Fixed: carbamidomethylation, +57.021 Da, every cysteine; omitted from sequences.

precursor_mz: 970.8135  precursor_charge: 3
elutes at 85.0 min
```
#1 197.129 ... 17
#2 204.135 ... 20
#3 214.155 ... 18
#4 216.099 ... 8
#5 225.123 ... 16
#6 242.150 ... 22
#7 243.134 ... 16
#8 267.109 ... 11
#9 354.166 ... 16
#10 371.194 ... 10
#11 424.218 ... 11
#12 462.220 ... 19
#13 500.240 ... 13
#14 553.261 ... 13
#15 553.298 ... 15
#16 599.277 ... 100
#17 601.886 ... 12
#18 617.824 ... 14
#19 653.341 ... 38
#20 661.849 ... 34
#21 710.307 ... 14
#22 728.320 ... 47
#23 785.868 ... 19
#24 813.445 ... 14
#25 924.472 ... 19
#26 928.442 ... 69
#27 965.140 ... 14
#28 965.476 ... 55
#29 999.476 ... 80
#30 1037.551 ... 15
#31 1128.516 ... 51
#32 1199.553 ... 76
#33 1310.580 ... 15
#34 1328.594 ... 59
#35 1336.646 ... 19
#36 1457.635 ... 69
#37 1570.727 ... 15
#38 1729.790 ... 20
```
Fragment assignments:
599.277,y(5)
999.476,y(9)
1199.553,y(11)
928.442,y(8)
1457.635,y(13)
1328.594,y(12)
1128.516,y(10)
728.320,y(6)
661.849,b(12)-H2O^2
242.150,b(2)
204.135,y(2)
462.220,y(4)
785.868,y(14)^2
924.472,b(8)-NH3
214.155,a(2)
243.134,internal LE
225.123,b(2)-NH3
354.166,b(3)-NH3
1570.727,y(14)
1037.551,b(9)-NH3
1310.580,y(12)-H2O
710.307,y(6)-H2O
965.140,precursor-NH3^3
500.240,y(9)^2
553.261,b(5)-H2O
424.218,b(4)-H2O
267.109,internal EH
371.194,b(3)
216.099,internal QS
Candidate: QLEAEKLELQSALEEAEASLEHEEGK (0.99)
Calculated mass: 2909.4142 Da | Matched intensity: 81% | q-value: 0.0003 | Protein match: Myosin-7 (Myh7, Q91Z83) | Position in protein: 1532-1557 | Organism: Mus musculus | Stretches of unproven order: Q1-L2, A4-A12, S19-L20, G25-K26

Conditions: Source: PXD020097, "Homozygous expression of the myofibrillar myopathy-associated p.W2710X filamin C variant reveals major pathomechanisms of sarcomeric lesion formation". The sample was obtained from Mus musculus. Conditions of this sample: material: soleus muscle fiber sarcoplasm, laser-microdissected; extract: tryptic digest. Proteolytic enzyme: trypsin. Recorded on Q Exactive.